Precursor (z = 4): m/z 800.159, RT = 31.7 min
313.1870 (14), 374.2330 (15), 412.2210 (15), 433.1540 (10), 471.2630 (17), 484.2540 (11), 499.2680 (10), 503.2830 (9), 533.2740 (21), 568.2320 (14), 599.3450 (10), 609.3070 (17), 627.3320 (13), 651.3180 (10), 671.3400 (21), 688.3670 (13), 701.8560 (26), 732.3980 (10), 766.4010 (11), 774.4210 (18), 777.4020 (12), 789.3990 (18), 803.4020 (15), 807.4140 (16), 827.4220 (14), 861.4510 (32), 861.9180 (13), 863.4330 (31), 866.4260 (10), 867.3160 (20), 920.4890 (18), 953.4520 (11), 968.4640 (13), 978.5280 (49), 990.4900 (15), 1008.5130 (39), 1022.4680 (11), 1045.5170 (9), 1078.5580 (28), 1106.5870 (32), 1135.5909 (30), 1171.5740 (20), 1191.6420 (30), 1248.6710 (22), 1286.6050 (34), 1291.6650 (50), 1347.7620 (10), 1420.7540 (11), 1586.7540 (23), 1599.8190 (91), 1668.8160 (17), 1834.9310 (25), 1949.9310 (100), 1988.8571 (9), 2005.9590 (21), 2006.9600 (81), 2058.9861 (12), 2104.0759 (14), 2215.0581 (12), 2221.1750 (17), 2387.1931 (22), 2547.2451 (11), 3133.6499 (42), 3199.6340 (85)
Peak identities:
mz,ion
807.4140,y7+
920.4890,y8+ +L
1078.5580,y10+ +SA
1191.6420,y11+ +L
1949.9310,y18+
471.2630,b4+
1248.6710,b12+
1347.7620,b13+ +V
789.3990,b15++ +DD
968.4640,b18++ +M[Oxidation]PN
2006.9600,b19+ +A
Assignment: [Carbamidomethyl]-KVADALTNAVAHVDDM[Oxidation]PNALSALSDLHAHK
Match confidence: 0.10
Alternatives: K[Carbamidomethyl]VADALTNAVAHVDDM[Oxidation]PNALSALSDLHAHK (0.05); KVADALTNAVAH[Carbamidomethyl]VDDM[Oxidation]PNALSALSDLHAHK (0.05)

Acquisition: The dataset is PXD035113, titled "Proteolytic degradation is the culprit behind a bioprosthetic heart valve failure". Species: Homo sapiens. The protease here was trypsin. Instrument | maXis.